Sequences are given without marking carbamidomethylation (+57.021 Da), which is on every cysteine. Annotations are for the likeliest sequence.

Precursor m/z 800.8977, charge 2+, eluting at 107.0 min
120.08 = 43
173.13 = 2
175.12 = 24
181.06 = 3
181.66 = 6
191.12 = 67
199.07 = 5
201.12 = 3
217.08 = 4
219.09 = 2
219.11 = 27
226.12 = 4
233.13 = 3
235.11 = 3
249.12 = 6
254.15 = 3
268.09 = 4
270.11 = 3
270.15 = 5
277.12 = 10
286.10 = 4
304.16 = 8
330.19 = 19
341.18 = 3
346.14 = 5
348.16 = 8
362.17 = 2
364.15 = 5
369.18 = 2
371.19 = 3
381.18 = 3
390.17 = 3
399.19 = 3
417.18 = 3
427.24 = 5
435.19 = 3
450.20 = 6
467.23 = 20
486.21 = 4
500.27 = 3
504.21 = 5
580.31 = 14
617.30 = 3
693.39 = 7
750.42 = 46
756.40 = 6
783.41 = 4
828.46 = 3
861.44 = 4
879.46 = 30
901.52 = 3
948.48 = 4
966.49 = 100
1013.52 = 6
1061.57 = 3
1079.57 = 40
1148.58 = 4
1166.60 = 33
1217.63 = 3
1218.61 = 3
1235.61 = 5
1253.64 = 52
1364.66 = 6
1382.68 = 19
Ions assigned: [(175.12, "y1"), (304.16, "y2"), (467.23, "y3"), (580.31, "y4"), (693.39, "y5"), (750.42, "y6"), (879.46, "y7"), (966.49, "y8"), (1079.57, "y9"), (1166.60, "y10"), (1253.64, "y11"), (1382.68, "y12"), (219.11, "b2"), (348.16, "b3"), (435.19, "b4"), (450.20, "y3-NH3"), (861.44, "y7-H2O"), (948.48, "y8-H2O"), (1061.57, "y9-H2O"), (1148.58, "y10-H2O"), (1364.66, "y12-H2O"), (417.18, "b4-H2O"), (504.21, "b5-H2O"), (617.30, "b6-H2O"), (191.12, "a2"), (173.13, "SL-CO internal"), (199.07, "ES-H2O internal"), (201.12, "SL internal"), (217.08, "ES internal"), (249.12, "FE-CO internal"), (277.12, "FE internal"), (346.14, "FES-H2O internal"), (364.15, "FES internal"), (120.08, "immonium F")]
ID: AFESSLSEGLLYER, near certain
Mods: none
Molecular formula: C71H109N17O25
Calculated mass: 1599.7781 Da
Precursor mass error: +1.7 ppm
Bond coverage: 12 of 13
Protein's organism: Mycobacterium tuberculosis
Measured neutral mass: 1599.781 Da

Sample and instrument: organism=Mycobacterium tuberculosis H37Rv. The proteins had been digested by trypsin. Instrument | Orbitrap Eclipse.